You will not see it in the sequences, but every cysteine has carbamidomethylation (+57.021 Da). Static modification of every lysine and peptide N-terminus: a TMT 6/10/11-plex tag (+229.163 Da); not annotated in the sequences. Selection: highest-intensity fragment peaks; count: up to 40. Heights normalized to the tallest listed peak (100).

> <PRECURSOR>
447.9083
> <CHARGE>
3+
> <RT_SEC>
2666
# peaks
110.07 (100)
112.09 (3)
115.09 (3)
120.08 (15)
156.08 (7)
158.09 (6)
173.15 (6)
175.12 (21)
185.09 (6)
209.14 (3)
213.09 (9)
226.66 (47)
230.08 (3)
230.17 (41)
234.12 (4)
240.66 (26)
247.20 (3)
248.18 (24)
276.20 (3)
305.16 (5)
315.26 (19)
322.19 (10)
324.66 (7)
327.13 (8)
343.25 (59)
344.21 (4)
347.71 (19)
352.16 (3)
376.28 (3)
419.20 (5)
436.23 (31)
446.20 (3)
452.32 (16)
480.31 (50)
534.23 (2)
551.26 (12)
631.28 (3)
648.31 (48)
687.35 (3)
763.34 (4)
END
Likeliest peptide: LHVDPDNFR
Confidence: 0.99
Mods: only the fixed ones
Calculated monoisotopic mass: 1340.7040 Da
Precursor mass error: -0.7 ppm
Matched intensity: 83%
Bonds covered: 8 of 8
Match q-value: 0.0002
Protein match: Hemoglobin subunit epsilon 1 (HBE1, A0A669B8U4)
Position in protein: 157-165
Species: Oreochromis niloticus
Observed mass: 1340.703 Da
Residues whose order the peaks leave open: none
Identified fragments:
imm H: 110.07
b1: 343.25
b2: 480.31
y5: 648.31
tag ion: 230.17
y3: 436.23
b2(2+): 240.66
y1: 175.12
a1: 315.26
b4(2+): 347.71
a2: 452.32
imm F: 120.08
y4: 551.26
y2: 322.19
internal DP: 213.09
internal PDN: 327.13
y5(2+): 324.66
internal DP-CO: 185.09
y1-NH3: 158.09
y3-NH3: 419.20
y2-NH3: 305.16
y6: 763.34
imm R-NH3: 112.09
y5-NH3: 631.28
internal DN: 230.08
internal HVD: 352.16
y4-NH3: 534.23

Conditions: Sample source (organism): Oreochromis niloticus niloticus. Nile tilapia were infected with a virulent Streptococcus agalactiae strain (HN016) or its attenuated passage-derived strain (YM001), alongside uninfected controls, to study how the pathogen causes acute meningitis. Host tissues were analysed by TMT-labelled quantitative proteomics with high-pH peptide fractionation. Sample conditions: fraction: 10. Digest: trypsin. The instrument was Q Exactive, and the fragmentation method was HCD.